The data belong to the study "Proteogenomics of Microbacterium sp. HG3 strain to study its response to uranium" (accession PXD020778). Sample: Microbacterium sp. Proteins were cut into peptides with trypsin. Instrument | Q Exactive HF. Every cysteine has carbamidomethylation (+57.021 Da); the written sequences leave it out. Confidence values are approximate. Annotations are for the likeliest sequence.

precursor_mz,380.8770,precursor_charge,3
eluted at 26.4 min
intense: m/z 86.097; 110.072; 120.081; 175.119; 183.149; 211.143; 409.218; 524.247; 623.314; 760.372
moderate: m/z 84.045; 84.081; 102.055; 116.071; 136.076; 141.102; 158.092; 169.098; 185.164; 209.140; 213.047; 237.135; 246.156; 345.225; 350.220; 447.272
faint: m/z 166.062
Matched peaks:
L/I immonium	86.10
H immonium	110.07
Y immonium	136.08
a2	141.10
y1-NH3	158.09
b2	169.10
y1	175.12
int PL-CO	183.15
int VH-CO	209.14
int PL	211.14
int VH	237.14
int LVH	350.22
y3	409.22
int PLVH	447.27
y4	524.25
y5	623.31
y6	760.37
Proposed peptide: APLVHVDAYR, probability 99%
PTMs: none
Theoretical neutral mass: 1139.6087 Da
Mass error: +0.4 ppm
Intensity explained: 78%